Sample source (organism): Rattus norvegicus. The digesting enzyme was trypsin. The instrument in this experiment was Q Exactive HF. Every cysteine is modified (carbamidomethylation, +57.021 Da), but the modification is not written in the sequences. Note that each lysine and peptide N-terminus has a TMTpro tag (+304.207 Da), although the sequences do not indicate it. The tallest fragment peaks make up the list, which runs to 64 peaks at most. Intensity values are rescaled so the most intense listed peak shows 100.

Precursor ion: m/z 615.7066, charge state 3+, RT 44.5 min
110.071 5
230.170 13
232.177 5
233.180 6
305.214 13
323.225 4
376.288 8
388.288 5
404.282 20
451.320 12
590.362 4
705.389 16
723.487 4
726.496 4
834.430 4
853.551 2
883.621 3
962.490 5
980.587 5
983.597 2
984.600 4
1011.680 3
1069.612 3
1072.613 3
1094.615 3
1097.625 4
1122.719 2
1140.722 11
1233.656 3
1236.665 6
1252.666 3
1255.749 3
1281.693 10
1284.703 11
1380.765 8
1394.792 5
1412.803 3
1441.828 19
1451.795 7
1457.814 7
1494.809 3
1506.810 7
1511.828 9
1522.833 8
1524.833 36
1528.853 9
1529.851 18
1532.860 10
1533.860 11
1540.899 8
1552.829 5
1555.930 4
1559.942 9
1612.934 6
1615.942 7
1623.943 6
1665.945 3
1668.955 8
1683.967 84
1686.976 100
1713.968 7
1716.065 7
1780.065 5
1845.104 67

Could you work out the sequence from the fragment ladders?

The precursor's neutral mass is 1844.098 Da, given m/z 615.7066 and charge 3+.

y series, read from the C-terminus, beginning at water plus a proton (19.018):
y1 451.320: +432.302 = K(+304.21)
y2 883.621: +432.301 = K(+304.21)
y3 1011.680: +128.059 = Q
y4 1140.722: +129.042 = E
y5 1255.749: +115.027 = D
y6 1441.828: +186.079 = W
From the final y ion to the full peptide (MH+): 403.28 = V with the terminal +304.21

b series read N-terminus first; origin at a proton (1.007):
b1 404.282: +403.275 = V with the terminal +304.21
b2 590.362: +186.080 = W
b3 705.389: +115.027 = D
b4 834.430: +129.041 = E
b5 962.490: +128.060 = Q
b6 1394.792: +432.302 = K(+304.21)
From the last b ion up to MH+ less water: 432.30 = K(+304.21)

The peptide VWDEQKK is the match, with a theoretical mass of 1844.098 Da.

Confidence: 99%
Matched peaks: 305.214: cleaved tag, 376.288: a_1, 404.282: b_1, 451.320: y_1, 590.362: b_2, 705.389: b_3, 834.430: b_4, 883.621: y_2, 962.490: b_5, 1011.680: y_3, 1122.719: y_4-H2O, 1140.722: y_4, 1255.749: y_5, 1394.792: b_6, 1441.828: y_6, 1845.104: prec